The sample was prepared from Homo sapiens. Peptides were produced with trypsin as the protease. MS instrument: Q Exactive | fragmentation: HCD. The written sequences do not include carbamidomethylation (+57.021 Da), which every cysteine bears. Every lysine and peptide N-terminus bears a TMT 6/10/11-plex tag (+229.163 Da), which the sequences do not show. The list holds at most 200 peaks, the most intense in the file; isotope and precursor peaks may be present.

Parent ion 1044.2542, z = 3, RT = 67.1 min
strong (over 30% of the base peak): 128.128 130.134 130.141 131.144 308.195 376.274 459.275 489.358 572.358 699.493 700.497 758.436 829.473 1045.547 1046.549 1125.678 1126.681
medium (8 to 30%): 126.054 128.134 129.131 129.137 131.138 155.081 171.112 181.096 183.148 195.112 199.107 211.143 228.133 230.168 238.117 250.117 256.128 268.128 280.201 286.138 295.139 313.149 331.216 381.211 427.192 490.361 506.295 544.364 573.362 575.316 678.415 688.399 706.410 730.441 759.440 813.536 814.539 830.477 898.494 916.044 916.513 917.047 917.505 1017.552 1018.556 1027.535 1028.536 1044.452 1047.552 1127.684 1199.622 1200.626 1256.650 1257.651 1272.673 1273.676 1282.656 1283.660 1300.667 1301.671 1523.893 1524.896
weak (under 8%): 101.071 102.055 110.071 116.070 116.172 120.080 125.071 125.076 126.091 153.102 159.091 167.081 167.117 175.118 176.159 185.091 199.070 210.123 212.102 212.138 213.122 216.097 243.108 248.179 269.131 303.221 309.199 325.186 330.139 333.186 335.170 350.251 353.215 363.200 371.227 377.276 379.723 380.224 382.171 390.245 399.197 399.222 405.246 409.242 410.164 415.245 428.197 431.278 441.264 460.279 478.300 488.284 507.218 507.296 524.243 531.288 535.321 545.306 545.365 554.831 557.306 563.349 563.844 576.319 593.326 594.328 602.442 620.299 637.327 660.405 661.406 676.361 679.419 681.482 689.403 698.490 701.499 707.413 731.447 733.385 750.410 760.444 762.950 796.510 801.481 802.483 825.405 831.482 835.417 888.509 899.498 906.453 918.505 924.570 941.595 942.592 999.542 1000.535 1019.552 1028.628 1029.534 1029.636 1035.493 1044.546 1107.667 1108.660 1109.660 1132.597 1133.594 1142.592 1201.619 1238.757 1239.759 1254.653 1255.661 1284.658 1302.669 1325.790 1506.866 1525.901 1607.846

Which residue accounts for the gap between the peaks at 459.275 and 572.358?
The match is leucine or isoleucine (L/I): gap 113.083, residue mass 113.084.

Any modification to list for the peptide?
Nope.

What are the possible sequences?
1. TQLWASEPGTPPLPTSLPSQNPILK - very strong

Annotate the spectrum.
699.493 (y4), 1125.678 (y8), 572.358 (b3), 308.195 (internal-PPL), 1126.681 (y8 isotope), 758.436 (b4), 376.274 (y1), 829.473 (b5), 130.134 (reporter), 489.358 (y2), 128.128 (reporter), 700.497 (y4 isotope), 130.141 (reporter), 459.275 (b2), 131.144 (reporter), 128.134 (reporter), 129.137 (reporter), 268.128 (internal-PTS-H2O), 230.168 (intact tag), 131.138 (reporter), 1300.667 (b10), 916.513 (b6), 1027.535 (b7-H2O), 1301.671 (b10 isotope), 813.536 (y5), 427.192 (internal-PSQN), 759.440 (b4 isotope), 195.112 (internal-PP), 830.477 (b5 isotope), 916.044 (y15^2), 129.131 (reporter), 573.362 (b3 isotope), 183.148 (internal-PL-CO), 1282.656 (b10-H2O), 544.364 (a3), 1127.684 (y8 2nd isotope), 1523.893 (y12), 1524.896 (y12 isotope), 286.138 (internal-PTS), 1028.536 (b7-H2O isotope), 211.143 (internal-PL), 1272.673 (a10), 730.441 (a4), 256.128 (internal-PGT), 1283.660 (b10-H2O isotope), 1199.622 (b9), 898.494 (b6-H2O), 238.117 (internal-PGT-H2O), 814.539 (y5 isotope), 181.096 (internal-TP-H2O), 1273.676 (a10 isotope), 295.139 (internal-PSQ-H2O), 155.081 (internal-PG), 199.107 (internal-TP), 506.295 (internal-PPLPT), 490.361 (y2 isotope), 331.216 (b1), 171.112 (internal-TP-CO), 1200.626 (b9 isotope), 313.149 (internal-PSQ), 309.199 (internal-PPL isotope), 101.071 (imm(Q)), 563.349 (y8^2), 602.442 (y3), 167.117 (internal-PP-CO), 593.326 (internal-PPLPTS), 1108.660 (y8-NH3), 159.091 (imm(W)), 1238.757 (y9), 1302.669 (b10 2nd isotope), 637.327 (internal-PSQNPI), 377.276 (y1 isotope), 899.498 (b6-H2O isotope), 399.222 (internal-LPTS), 941.595 (y6), 1525.901 (y12 2nd isotope), 701.499 (y4 2nd isotope), 460.279 (b2 isotope), 1028.628 (y7), 831.482 (b5 2nd isotope), 731.447 (a4 isotope), 185.091 (internal-PS), 325.186 (internal-NPI), 524.243 (internal-PSQNP), 545.365 (a3 isotope), 1107.667 (y8-H2O), 428.197 (internal-PSQN isotope), 243.108 (internal-QN), 1029.636 (y7 isotope), 1284.658 (b10-H2O 2nd isotope), 269.131 (internal-PTS-H2O isotope), 760.444 (b4 2nd isotope), 801.481 (a5), 167.081 (internal-PS-H2O), 924.570 (y6-NH3), 431.278 (a2), 888.509 (a6), 405.246 (internal-PPLP), 1029.534 (b7-H2O 2nd isotope), 216.097 (internal-SQ), 942.592 (y6 isotope), 212.102 (internal-NP), 441.264 (b2-H2O), 330.139 (internal-SQN), 350.251 (y4^2), 1239.759 (y9 isotope), 1325.790 (y10), 409.242 (internal-TPPL), 1201.619 (b9 2nd isotope), 1109.660 (y8-NH3 isotope), 681.482 (y4-H2O), 796.510 (y5-NH3), 802.483 (a5 isotope), 102.055 (imm(E)), 303.221 (a1), 1506.866 (y12-NH3), 507.296 (internal-PPLPT isotope), 1142.592 (b8), 1607.846 (b13), 594.328 (internal-PPLPTS isotope), 554.831 (y8-NH3^2)

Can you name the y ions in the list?
y1, y2, y3, y4, y5, y6, y7, y8, y9, y10, y12 and y15.

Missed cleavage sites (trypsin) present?
None present.